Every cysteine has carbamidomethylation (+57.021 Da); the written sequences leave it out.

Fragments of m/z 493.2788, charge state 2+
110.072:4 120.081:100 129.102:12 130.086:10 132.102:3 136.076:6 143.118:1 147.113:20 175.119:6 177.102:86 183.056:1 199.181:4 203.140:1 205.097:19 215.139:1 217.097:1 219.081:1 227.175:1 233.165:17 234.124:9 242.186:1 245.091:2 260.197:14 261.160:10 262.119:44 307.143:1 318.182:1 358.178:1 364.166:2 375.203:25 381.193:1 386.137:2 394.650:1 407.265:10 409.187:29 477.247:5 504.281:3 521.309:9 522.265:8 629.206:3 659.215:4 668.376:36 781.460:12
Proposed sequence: GFIFNFIK
Est. probability: 0.99
Also possible: none found
Calculated monoisotopic mass: 984.5433 Da
Error: -0.2 ppm
Bond coverage: 6 of 7
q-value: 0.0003
Peak labels:
- 147.113: y1
- 260.197: y2
- 407.265: y3
- 521.309: y4
- 261.160: y4 2+
- 668.376: y5
- 781.460: y6
- 205.097: b2
- 318.182: b3
- 129.102: y1-H2O
- 130.086: y1-NH3
- 242.186: y2-H2O
- 504.281: y4-NH3
- 177.102: a2
- 234.124: FN-CO internal
- 262.119: FN internal
- 375.203: IFN internal
- 409.187: FNF internal
- 120.081: F immonium

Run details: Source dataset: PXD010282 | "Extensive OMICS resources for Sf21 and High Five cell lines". The study's record names Spodoptera frugiperda and Trichoplusia ni. Cleavage enzyme: trypsin. These are deconvoluted peaks, so an ion of higher charge, the precursor included, can appear at its 1+ m/z.